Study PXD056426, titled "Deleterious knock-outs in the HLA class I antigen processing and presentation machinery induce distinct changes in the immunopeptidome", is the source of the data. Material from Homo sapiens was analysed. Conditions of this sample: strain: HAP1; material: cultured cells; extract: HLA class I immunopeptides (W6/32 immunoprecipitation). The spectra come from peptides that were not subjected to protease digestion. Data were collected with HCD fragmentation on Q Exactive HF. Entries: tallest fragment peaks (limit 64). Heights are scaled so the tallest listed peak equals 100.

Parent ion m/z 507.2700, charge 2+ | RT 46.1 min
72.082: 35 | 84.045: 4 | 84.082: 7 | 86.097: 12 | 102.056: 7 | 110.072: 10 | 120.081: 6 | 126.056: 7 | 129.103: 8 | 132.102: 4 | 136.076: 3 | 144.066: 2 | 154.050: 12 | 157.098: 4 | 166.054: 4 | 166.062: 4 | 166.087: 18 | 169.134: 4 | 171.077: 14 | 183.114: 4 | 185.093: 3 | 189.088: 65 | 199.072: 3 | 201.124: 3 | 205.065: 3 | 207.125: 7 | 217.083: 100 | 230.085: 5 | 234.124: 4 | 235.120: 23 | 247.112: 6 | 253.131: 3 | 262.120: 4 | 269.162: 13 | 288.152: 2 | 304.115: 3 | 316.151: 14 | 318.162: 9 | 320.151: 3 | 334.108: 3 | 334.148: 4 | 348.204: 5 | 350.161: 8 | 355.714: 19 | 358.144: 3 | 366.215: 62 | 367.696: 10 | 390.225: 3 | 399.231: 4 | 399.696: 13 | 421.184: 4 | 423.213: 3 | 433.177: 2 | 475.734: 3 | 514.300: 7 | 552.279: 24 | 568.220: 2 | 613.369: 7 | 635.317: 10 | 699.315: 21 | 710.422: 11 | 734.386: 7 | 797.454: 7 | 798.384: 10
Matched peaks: 132.102 -> y(1); 514.300 -> y(4); 613.369 -> y(5); 710.422 -> y(6); 355.714 -> y(6) 2+; 797.454 -> y(7); 399.231 -> y(7) 2+; 217.083 -> b(2); 304.115 -> b(3); 390.225 -> y(7)-H2O 2+; 199.072 -> b(2)-H2O; 189.088 -> a(2); 157.098 -> internal SP-CO; 185.093 -> internal SP; 72.082 -> immonium V; 84.045 -> immonium E-H2O; 86.097 -> immonium L/I; 102.056 -> immonium E
Proposed peptide: SESPVERPL 99%
Modifications: none | Formula: C43H72N12O16 | Calculated monoisotopic mass: 1012.5189 Da | Mass error: +6.4 ppm | Intensity explained: 43% | Bond coverage: 5 of 8 | Protein match: SRSF protein kinase 1 (SRPK1, Q96SB4) | Location: 309-317 | Precursor neutral mass: 1012.525 Da | Residues the ladder does not order: S1-E2, E6-P8
Another precursor seems to contribute: SEVM[Oxidation]GEPHL, charge 2, m/z 507.73; its peaks: 269.162 -> y(2); 316.151 -> b(3); 366.215 -> y(3); 552.279 -> y(5); 699.315 -> y(6); 798.384 -> y(7)